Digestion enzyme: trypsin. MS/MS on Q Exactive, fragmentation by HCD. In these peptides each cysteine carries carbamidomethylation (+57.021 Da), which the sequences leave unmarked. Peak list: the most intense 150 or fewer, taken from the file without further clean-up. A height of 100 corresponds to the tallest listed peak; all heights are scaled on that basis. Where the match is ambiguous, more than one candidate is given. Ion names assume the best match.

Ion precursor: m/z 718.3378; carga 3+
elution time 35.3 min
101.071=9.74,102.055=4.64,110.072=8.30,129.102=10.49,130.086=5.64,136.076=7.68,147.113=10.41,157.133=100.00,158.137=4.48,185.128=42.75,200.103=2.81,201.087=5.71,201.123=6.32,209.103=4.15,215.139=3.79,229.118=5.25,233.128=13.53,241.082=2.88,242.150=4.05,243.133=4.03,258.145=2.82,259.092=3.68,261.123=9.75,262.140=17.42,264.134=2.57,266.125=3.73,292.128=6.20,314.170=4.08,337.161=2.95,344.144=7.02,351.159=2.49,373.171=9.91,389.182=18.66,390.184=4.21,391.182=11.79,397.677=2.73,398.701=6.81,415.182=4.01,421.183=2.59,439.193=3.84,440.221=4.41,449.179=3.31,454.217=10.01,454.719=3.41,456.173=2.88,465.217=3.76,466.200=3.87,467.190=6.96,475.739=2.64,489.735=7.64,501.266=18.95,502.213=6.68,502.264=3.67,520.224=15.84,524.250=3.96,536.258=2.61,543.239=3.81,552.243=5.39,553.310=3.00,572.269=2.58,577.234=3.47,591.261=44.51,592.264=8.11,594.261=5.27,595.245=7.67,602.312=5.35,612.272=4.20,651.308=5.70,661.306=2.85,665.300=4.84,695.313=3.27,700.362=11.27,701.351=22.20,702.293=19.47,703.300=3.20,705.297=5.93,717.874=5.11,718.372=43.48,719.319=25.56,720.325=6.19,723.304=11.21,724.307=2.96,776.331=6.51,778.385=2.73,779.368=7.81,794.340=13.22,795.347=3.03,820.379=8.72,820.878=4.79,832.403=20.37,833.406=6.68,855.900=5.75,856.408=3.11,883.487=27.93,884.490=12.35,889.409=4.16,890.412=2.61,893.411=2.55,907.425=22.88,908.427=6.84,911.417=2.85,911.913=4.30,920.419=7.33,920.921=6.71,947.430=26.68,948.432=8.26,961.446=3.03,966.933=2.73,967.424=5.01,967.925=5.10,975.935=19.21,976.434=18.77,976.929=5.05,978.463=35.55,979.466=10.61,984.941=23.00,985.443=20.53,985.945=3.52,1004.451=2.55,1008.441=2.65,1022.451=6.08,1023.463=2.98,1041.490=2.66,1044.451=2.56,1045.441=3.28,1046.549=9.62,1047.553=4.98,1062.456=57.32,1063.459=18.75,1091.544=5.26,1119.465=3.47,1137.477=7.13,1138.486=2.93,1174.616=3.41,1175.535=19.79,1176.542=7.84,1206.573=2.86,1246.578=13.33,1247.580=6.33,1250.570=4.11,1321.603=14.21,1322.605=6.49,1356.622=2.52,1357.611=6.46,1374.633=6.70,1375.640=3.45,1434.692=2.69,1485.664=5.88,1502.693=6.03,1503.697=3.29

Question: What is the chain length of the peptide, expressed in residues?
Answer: Number of residues: 19.

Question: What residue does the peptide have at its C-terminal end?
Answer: K (lysine).

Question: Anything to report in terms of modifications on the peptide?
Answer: Yes, deamidation on Q3.

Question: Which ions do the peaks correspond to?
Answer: 101.071 imm. Q; 102.055 imm. E; 110.072 imm. H; 129.102 y1-H2O; 130.086 y1-NH3; 147.113 y1; 157.133 a2; 158.137 a2 isotope; 185.128 b2; 200.103 internal QA; 201.087 internal EA; 201.123 internal LD-CO; 209.103 internal AH; 215.139 internal LQ[Deamidated]-CO; 229.118 internal LD; 241.082 internal Q[Deamidated]E-H2O; 242.150 internal LQ; 243.133 internal LQ[Deamidated]; 259.092 internal Q[Deamidated]E; 262.140 y2; 266.125 internal HQ; 314.170 b3; 337.161 internal AHQ; 344.144 internal LDD; 351.159 y6-H2O++; 373.171 y3-H2O; 391.182 y3; 415.182 internal ALDD; 454.217 b8++; 454.719 b8++ isotope; 465.217 y8-H2O++; 466.200 internal EAHQ; 467.190 internal Q[Deamidated]EAH; 489.735 b9++; 502.213 y4-H2O; 520.224 y4; 591.261 y5; 592.264 y5 isotope; 651.308 b6; 661.306 b12++; 702.293 y6-NH3; 703.300 y6-NH3 isotope; 779.368 b7; 820.379 y14++; 820.878 y14++ isotope; 832.403 y7; 833.406 y7 isotope; 855.900 y15++; 856.408 y15++ isotope; 889.409 b8-H2O; 890.412 b8-H2O isotope; 907.425 b8; 908.427 b8 isotope; 911.417 y16-H2O++; 911.913 y16-NH3++; 920.419 y16++; 920.921 y16++ isotope; 947.430 y8; 948.432 y8 isotope; 975.935 y17-H2O++; 976.434 y17-H2O++ isotope; 976.929 y17-H2O++ 2nd isotope; 978.463 b9; 979.466 b9 isotope; 984.941 y17++; 985.443 y17++ isotope; 985.945 y17++ 2nd isotope; 1041.490 y18++; 1044.451 y9-H2O; 1062.456 y9; 1063.459 y9 isotope; 1091.544 b10; 1175.535 y10; 1176.542 y10 isotope; 1206.573 b11; 1246.578 y11; 1247.580 y11 isotope; 1321.603 b12; 1322.605 b12 isotope; 1356.622 y12-H2O; 1357.611 y12-NH3; 1374.633 y12; 1375.640 y12 isotope; 1434.692 b13; 1485.664 y13-NH3; 1502.693 y13; 1503.697 y13 isotope

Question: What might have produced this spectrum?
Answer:
* ALQ[Deamidated]EAHQQALDDLQAEEDK (99%)

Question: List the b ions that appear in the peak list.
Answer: b2, b3, b6, b7, b8, b9, b10, b11, b12 and b13.

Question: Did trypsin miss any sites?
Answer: No missed sites.

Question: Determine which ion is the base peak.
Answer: The m/z 157.133 peak is a2, meaning the first 2 residues (AL), charge 1+, minus CO.

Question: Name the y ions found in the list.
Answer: y1, y2, y3, y4, y5, y7, y8, y9, y10, y11, y12, y13, y14, y15, y16, y17 and y18.